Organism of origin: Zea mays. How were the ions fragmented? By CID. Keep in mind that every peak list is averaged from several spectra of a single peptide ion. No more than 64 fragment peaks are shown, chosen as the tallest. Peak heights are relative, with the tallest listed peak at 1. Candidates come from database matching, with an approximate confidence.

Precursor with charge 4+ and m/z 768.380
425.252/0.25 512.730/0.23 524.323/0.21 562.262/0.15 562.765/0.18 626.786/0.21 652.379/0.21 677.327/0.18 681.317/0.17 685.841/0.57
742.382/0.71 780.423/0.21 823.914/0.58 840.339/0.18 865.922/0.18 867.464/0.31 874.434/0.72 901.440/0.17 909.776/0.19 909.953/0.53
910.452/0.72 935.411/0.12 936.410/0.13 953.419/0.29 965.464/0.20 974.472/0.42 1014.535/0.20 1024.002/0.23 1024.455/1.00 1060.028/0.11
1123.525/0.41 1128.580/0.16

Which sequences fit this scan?
DDINSAHSLAVEATYINQNFSQQVLHR (prob. 0.99)

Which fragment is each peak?
y3 (425.252) | b10 2+ (512.730) | y4 (524.323) | b11 2+ (562.262) | b11 2+ iso1 (562.765) | b12 2+ (626.786) | y5 (652.379) | y11-NH3 2+ (677.327) | y11 2+ (685.841) | y12 2+ (742.382) | y13 2+ (823.914) | b8 (840.339) | y14-NH3 2+ (865.922) | y7 (867.464) | y14 2+ (874.434) | y15-NH3 2+ (901.440) | y24 3+ (909.776) | y15 2+ (909.953) | y15 2+ iso1 (910.452) | b9-H2O (935.411) | b9-H2O iso1 (936.410) | b9 (953.419) | y16-H2O 2+ (965.464) | y16 2+ (974.472) | y8 (1014.535) | y17 2+ (1024.002) | b10 (1024.455) | b11 (1123.525) | y9 (1128.580)